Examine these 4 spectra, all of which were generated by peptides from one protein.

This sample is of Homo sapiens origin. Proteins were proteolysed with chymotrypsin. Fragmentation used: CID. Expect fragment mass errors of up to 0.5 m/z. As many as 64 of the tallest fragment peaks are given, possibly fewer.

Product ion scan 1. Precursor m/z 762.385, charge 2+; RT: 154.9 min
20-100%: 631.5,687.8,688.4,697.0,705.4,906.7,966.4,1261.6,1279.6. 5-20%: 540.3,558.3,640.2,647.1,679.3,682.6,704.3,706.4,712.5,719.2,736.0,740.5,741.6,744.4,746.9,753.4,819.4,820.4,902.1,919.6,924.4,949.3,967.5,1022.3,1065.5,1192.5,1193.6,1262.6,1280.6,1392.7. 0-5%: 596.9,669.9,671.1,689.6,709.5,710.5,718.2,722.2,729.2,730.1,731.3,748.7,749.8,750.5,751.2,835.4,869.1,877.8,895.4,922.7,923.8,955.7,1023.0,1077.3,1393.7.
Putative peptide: LFPTVFDENESLL
Confidence: high
Other possibilities: none in contention
Assignments: 540.3 b5-H2O, 558.3 b5, 704.3 y6, 705.4 b6, 706.4 b6 13C, 753.4 parent-H2O(2+), 819.4 y7, 820.4 b7, 966.4 y8, 967.5 y8 13C, 1065.5 y9, 1192.5 b10, 1193.6 b10 13C, 1261.6 b11-H2O, 1262.6 b11-H2O 13C, 1279.6 b11, 1280.6 b11 13C, 1392.7 b12

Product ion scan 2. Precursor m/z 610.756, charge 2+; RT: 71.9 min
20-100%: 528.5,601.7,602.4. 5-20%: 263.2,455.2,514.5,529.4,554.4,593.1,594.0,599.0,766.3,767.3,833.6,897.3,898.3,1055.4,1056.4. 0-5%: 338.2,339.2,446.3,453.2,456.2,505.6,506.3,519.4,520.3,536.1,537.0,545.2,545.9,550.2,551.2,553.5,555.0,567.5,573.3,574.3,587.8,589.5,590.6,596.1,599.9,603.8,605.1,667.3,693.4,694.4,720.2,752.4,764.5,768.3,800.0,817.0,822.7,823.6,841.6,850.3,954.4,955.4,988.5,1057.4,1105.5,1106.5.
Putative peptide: HMWPDTEGTF
Confidence: high
Other possibilities: none in contention
Assignments: 453.2 y4, 455.2 b3, 528.5 b9(2+), 601.7 parent-H2O(2+), 667.3 b5, 766.3 y7, 767.3 y7 13C, 768.3 b6, 897.3 b7, 954.4 b8, 955.4 b8 13C, 1055.4 b9

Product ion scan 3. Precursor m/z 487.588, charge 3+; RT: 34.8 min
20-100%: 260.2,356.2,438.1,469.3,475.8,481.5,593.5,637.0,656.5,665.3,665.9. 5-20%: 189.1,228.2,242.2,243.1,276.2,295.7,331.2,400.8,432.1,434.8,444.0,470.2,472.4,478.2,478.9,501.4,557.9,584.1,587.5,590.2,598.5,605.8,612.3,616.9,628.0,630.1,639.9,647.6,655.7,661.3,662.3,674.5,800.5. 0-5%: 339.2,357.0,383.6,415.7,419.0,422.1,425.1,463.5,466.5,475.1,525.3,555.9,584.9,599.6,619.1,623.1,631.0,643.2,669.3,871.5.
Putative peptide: HSHIDAPKDIASGL
Confidence: high
Other possibilities: none in contention
Assignments: 189.1 y2, 276.2 y3, 295.7 b5(2+), 331.2 b6(2+), 400.8 y8(2+), 444.0 b8(2+) or b13(3+), 475.1 b4, 501.4 b9(2+), 557.9 b10(2+), 590.2 b5, 593.5 b11(2+), 619.1 y12(2+), 628.0 b12-H2O(2+), 637.0 b12(2+), 643.2 b6-H2O, 656.5 b13-H2O(2+), 661.3 b6, 665.3 b13(2+), 800.5 y8, 871.5 y9

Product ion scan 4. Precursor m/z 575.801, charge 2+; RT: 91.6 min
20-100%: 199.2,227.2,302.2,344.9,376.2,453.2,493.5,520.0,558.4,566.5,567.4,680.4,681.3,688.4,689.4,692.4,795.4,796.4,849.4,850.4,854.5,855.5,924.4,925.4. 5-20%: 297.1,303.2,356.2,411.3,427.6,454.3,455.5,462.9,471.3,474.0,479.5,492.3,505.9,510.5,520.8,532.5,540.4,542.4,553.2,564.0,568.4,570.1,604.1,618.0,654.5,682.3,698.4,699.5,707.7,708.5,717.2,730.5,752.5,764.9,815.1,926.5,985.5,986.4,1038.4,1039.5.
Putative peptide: LLEDNIRMF
Confidence: high
Other possibilities: none in contention
Assignments: 199.2 a2, 227.2 b2, 297.1 y2, 356.2 b3, 453.2 y3, 454.3 y3 13C, 462.9 y7(2+), 471.3 b4, 493.5 b8(2+), 680.4 y5, 681.3 b6-NH3, 682.3 b6-NH3 13C, 698.4 b6, 795.4 y6, 854.5 b7, 924.4 y7, 985.5 b8, 986.4 b8 13C

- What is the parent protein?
  Ceruloplasmin (CP, P00450).

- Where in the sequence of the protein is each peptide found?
  HSHIDAPKDIASGL (180-193), LFPTVFDENESLL (580-592), LLEDNIRMF (592-600), HMWPDTEGTF (686-695).

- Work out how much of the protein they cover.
  4% of the protein: 45 of 1065 residues.